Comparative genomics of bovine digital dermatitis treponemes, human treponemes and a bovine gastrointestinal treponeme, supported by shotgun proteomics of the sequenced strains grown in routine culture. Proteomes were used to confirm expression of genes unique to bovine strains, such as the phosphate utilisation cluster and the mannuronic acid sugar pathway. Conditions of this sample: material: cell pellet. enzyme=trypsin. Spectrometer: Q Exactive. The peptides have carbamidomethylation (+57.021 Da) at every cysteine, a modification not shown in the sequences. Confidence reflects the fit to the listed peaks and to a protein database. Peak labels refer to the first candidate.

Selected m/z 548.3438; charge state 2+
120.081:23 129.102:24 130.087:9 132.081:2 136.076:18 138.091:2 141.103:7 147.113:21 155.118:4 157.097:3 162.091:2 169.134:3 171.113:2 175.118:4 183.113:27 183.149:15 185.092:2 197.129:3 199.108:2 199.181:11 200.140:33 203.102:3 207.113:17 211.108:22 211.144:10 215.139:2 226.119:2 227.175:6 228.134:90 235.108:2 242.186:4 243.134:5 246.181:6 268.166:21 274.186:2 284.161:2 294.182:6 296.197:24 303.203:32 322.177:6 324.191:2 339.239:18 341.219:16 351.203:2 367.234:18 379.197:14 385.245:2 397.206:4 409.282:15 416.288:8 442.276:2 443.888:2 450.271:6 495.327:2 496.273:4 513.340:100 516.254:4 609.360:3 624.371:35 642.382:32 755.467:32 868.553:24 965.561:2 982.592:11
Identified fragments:
* 147.113 = y1
* 246.181 = y2
* 303.203 = y3
* 416.288 = y4
* 513.340 = y5
* 642.382 = y6
* 755.467 = y7
* 868.553 = y8
* 982.592 = y9
* 228.134 = b2
* 341.219 = b3
* 129.102 = y1-H2O
* 130.087 = y1-NH3
* 624.371 = y6-H2O
* 965.561 = y9-NH3
* 211.108 = b2-NH3
* 324.191 = b3-NH3
* 200.140 = a2
* 157.097 = int GV
* 171.113 = int LG
* 183.149 = int PL-CO
* 199.181 = int LI-CO
* 211.144 = int PL
* 215.139 = int IE-CO
* 227.175 = int LI
* 243.134 = int IE
* 268.166 = int PLG
* 367.234 = int PLGV
* 397.206 = int EPLG
Putative peptide: INLIEPLGVK
P(correct): 99%
Chemical formula: C51H90N12O14
Precursor error: +2.8 ppm
Intensity explained: 71%
Bond coverage: 9 of 9
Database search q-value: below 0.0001
From protein: 4-phosphoerythronate dehydrogenase (pdxB, A0A0B7GYK1)
Position in protein: 3-12
Observed mass: 1094.673 Da
Order not shown by the fragments: none